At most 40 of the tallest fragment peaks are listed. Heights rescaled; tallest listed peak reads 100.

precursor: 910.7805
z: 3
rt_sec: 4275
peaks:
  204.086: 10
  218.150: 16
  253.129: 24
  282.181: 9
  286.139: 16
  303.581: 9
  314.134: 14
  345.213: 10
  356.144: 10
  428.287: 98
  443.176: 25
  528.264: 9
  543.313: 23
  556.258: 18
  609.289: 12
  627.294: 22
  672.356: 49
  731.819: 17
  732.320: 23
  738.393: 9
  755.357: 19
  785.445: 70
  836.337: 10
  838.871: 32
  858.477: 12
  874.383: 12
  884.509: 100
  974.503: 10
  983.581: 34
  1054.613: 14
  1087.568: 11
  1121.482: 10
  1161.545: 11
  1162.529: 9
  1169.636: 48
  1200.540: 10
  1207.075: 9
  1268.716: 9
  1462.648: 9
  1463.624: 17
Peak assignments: {"218.150": "y2 +AK", "428.287": "y4 +PL", "543.313": "y5 +D", "672.356": "y6 +E", "785.445": "y7 +L", "884.509": "y8 +V", "983.581": "y9 +V", "1054.613": "y10 +A", "1169.636": "y11 +D", "1268.716": "y12 +V", "314.134": "b3 +SPE", "443.176": "b4 +E", "556.258": "b5 +L", "627.294": "b6 +A", "755.357": "b7 +Q", "1161.545": "b10 +KYD", "1462.648": "b13 +DGE", "731.819": "b13++", "838.871": "b15++ +VD", "874.383": "b16++ +A", "1200.540": "b22++", "609.289": "b6-H2O", "286.139": "a3", "528.264": "a5", "282.181": "int PLA", "356.144": "int PEE", "732.320": "b13++ isotope"}
Possible peptides:
* SPEELAQKYDDGEVDAVVLEDPLAK	high, 99%
Modified residues: none | Elemental formula: C119H188N28O45 | Theoretical neutral mass: 2729.3283 Da | Error: -3.2 ppm | Explained intensity: 83% | Cleavages seen: 17 of 24 | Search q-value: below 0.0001 | Protein match: Amine oxidase (AOC1, Q3MHQ1) | Location: 250-274 | Protein's organism: Bos taurus | Measured neutral mass: 2729.320 Da | Order taken from the database: S1-E3, K8-D10, D11-E13, A24-K25

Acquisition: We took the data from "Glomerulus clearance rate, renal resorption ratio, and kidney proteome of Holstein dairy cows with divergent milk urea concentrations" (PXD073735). Sample source (organism): Bos taurus. Conditions of this sample: strain: German Holstein; material: kidney cortex and medulla; medium: total mixed ration, 15% crude protein. Digested with trypsin. Note that the instrument was Q Exactive HF.